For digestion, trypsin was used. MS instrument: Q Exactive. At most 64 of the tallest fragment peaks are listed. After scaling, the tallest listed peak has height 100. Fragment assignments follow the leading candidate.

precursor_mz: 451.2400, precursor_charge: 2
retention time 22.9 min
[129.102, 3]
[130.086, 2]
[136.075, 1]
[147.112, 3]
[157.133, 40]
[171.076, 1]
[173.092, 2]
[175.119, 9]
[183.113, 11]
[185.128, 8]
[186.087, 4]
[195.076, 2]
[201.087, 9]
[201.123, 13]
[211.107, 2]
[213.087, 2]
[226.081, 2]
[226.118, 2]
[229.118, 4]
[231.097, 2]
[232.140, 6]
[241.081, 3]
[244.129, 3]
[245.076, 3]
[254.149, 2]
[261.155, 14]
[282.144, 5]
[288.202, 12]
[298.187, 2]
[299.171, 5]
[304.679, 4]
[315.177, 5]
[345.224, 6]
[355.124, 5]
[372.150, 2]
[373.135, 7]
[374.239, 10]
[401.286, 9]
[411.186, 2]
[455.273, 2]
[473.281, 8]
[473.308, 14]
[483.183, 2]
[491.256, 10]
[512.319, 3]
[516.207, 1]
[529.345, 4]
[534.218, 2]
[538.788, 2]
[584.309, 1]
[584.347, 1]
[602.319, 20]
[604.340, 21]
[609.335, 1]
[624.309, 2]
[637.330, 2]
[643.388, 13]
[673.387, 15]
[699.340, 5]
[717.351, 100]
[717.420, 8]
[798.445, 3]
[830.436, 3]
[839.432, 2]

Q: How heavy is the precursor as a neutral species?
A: 900.465 Da, which is the difference m/z − 1.00728 multiplied by 2.

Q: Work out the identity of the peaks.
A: 175.119 [y1], 232.140 [y2], 345.224 [y3], 473.281 [y4], 602.319 [y5], 717.351 [y6], 830.436 [y7], 185.128 [b2], 455.273 [y4-H2O], 584.309 [y5-H2O], 699.340 [y6-H2O], 282.144 [b3-H2O], 411.186 [b4-H2O], 157.133 [a2], 201.123 [int ID-CO], 229.118 [int ID], 245.076 [int DE], 299.171 [int QIG], 355.124 [int DEQ-H2O], 373.135 [int DEQ]

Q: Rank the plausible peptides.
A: AIDEQIGR 0.99

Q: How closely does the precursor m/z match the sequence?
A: The calculated m/z is 451.2405, so the error is -1.2 ppm.

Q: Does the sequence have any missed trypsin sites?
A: No missed cleavages.

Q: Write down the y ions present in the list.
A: y1, y2, y3, y4, y5, y6 and y7.

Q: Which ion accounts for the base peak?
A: The peak at m/z 717.351 comes from y6, that is, the last 6 residues (DEQIGR), charge 1+.